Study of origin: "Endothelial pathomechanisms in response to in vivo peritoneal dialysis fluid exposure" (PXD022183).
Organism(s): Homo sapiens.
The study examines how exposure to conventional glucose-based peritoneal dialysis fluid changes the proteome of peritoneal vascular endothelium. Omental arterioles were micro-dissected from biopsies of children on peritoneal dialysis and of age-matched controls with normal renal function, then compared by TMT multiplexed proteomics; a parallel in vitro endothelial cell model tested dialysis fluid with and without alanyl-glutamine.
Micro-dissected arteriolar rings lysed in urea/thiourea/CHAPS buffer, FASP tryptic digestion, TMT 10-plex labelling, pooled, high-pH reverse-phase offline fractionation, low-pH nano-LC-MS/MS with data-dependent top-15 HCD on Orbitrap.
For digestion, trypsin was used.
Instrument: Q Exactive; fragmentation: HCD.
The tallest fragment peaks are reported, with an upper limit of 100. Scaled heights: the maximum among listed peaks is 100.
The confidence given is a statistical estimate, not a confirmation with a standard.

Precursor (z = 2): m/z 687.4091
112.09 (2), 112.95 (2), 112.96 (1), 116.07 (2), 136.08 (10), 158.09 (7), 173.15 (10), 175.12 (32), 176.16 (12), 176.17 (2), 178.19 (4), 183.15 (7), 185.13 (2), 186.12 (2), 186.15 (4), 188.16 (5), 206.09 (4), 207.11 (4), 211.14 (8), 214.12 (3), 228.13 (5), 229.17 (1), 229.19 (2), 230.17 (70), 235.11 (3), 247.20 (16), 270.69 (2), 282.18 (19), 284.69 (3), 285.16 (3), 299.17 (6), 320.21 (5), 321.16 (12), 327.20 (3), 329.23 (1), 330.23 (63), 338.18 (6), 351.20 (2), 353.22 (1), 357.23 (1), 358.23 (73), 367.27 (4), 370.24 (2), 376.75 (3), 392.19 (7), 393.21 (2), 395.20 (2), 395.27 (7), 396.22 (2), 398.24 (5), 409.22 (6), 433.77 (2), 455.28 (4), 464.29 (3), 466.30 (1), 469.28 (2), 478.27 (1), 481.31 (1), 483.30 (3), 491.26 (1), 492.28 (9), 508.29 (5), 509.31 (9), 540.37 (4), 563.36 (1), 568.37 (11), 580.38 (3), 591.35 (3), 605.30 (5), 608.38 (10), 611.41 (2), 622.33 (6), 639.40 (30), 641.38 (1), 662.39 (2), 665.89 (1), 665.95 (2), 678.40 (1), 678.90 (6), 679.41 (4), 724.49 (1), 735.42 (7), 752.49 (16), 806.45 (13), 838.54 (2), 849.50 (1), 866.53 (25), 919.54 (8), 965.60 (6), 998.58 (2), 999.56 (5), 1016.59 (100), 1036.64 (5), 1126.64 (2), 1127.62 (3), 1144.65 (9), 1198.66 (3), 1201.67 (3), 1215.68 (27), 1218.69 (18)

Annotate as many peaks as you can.
175.12 (y1 +R), 338.18 (y2 +Y), 409.22 (y3 +A), 508.29 (y4 +V), 622.33 (y5 +N), 735.42 (y6 +L), 806.45 (y7 +A), 919.54 (y8 +L), 1016.59 (y9 +P), 358.23 (b1 +(tmt)-Q), 455.28 (b2 +P), 568.37 (b3 +L), 639.40 (b4 +A), 752.49 (b5 +L), 866.53 (b6 +N), 965.60 (b7 +V), 1036.64 (b8 +A), 158.09 (y1-NH3), 321.16 (y2-NH3), 392.19 (y3-NH3), 491.26 (y4-NH3), 605.30 (y5-NH3), 999.56 (y9-NH3), 849.50 (b6-NH3), 330.23 (a1), 540.37 (a3), 611.41 (a4), 724.49 (a5), 838.54 (a6), 678.40 (parent-H2O^2+), 678.90 (parent-NH3^2+), 183.15 (int PL-CO), 185.13 (int LA), 186.12 (int NV-CO), 207.11 (int AY-CO), 211.14 (int PL), 214.12 (int NV), 228.13 (int LN), 235.11 (int AY), 282.18 (int PLA), 285.16 (int NVA), 299.17 (int ALN), 327.20 (int LNV), 395.27 (int PLAL), 398.24 (int ALNV), 509.31 (int PLALN), 608.38 (int PLALNV), 112.09 (imm. R-NH3), 136.08 (imm. Y), 230.17 (tag ion)

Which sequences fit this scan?
(tmt)-QPLALNVAYR
Confidence: near certain

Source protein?
Interleukin enhancer-binding factor 2 (ILF2, Q12905), residues 260 to 269.

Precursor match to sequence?
The calculated m/z equals 687.4088; accordingly, the error equals +0.5 ppm.

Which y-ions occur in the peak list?
y1, y2, y3, y4, y5, y6, y7, y8 and y9.